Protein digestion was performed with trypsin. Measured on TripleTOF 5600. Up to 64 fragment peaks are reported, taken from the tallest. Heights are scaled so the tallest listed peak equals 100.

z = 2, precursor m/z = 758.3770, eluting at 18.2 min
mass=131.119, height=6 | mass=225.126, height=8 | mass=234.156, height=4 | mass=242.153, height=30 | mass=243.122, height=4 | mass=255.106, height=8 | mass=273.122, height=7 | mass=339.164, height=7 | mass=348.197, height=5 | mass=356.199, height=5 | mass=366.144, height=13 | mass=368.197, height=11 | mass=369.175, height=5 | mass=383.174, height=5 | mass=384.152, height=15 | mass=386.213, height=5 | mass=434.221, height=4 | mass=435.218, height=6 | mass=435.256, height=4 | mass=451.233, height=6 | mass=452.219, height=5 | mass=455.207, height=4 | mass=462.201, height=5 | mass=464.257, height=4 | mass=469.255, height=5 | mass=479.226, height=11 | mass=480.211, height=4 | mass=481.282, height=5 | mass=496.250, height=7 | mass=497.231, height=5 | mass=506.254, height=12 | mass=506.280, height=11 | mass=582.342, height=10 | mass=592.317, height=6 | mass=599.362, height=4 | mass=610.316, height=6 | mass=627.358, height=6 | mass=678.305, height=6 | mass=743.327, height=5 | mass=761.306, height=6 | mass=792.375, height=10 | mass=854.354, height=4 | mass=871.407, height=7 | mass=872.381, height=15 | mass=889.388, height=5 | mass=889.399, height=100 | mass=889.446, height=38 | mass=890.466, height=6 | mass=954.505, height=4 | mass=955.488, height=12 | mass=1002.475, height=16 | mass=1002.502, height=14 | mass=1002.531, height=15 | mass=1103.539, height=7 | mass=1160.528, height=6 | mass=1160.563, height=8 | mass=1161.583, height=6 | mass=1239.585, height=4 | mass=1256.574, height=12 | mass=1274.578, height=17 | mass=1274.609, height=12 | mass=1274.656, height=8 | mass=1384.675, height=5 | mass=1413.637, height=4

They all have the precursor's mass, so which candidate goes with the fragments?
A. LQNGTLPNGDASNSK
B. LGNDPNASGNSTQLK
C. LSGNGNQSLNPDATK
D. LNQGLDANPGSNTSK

A fits best. Matched b and y ions: 13 for A, 2 for B, 2 for C and 3 for D.

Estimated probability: 99%
Ions assigned: 225.126 b2-NH3, 234.156 y2, 242.153 b2, 255.106 NGT-H2O internal, 273.122 NGT internal, 339.164 b3-NH3, 348.197 y3, 356.199 b3, 384.152 PNGD internal, 435.218 y4, 496.250 b5-H2O, 497.231 b5-NH3, 506.254 y5, 599.362 a6, 610.316 b6-NH3, 627.358 b6, 678.305 y7, 792.375 y8, 871.407 y9-H2O, 872.381 y9-NH3, 889.399 y9, 1002.475 y10, 1103.539 y11, 1160.563 y12, 1161.583 y12 isotope, 1256.574 y13-H2O, 1274.609 y13, 1384.675 y14-H2O